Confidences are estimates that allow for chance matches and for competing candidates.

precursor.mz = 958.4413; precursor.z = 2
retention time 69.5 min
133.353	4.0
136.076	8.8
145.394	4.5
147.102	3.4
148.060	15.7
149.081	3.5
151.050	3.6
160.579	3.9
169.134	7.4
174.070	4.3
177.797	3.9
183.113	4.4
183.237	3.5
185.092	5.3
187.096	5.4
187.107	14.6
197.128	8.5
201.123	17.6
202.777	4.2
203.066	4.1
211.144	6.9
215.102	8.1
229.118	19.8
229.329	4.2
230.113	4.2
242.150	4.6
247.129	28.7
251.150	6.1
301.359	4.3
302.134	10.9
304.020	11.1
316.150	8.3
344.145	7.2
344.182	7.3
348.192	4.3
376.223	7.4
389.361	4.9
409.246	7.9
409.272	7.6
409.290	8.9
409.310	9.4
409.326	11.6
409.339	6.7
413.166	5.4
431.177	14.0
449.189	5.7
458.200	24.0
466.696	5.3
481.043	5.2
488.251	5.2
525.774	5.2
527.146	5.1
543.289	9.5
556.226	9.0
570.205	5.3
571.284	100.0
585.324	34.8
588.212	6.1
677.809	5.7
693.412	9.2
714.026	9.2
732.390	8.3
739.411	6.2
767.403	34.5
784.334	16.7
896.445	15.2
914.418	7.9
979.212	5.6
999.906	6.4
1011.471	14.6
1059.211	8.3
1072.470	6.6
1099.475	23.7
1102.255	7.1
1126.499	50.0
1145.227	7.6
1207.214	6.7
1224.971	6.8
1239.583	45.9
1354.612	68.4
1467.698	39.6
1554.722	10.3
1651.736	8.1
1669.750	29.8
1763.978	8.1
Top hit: RDGELPVEDDIDLSDVE (0.99)
PTMs: none
Theoretical neutral mass: 1914.8694 Da
Explained intensity: 63%
Cleavages seen: 12 of 16
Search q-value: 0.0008
Source protein: Protein disulfide-isomerase A6 (PDIA6, Q15084)
Species: Homo sapiens
Observed mass: 1914.868 Da
Fragment matches:
148.060	y1 +E
247.129	y2 +V
449.189	y4 +SD
458.200	b4
571.284	b5 +L
767.403	b7 +PV
896.445	b8 +E
1011.471	b9 +D
1126.499	b10 +D
1239.583	b11 +I
1354.612	b12 +D
677.809	b12^2+
1467.698	b13 +L
1554.722	b14 +S
1669.750	b15 +D
229.118	y2-H2O
344.145	y3-H2O
431.177	y4-H2O
1651.736	b15-H2O
543.289	a5
739.411	a7
169.134	int. PV-CO
183.113	int. LS-H2O
187.107	int. DV-CO
197.128	int. PV
201.123	int. LS
203.066	int. SD
211.144	int. LP
215.102	int. DV
302.134	int. SDV
316.150	int. DLS
556.226	int. PVEDD

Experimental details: Organisms in this study: Homo sapiens and Human immunodeficiency virus 1. Experimental condition: strain: CD4.221-C*12:02; material: B lymphoblastoid cells; treatment: HIV-1 NL4-3 PolV472A infection; genotype: virus Pol V472A mutant; time: 3 days post infection; extract: HLA class I peptides (W6/32 immunoprecipitation); fraction: odd fraction pool. The peptides were not produced by a protease digestion step. Instrument for these spectra: Q Exactive HF.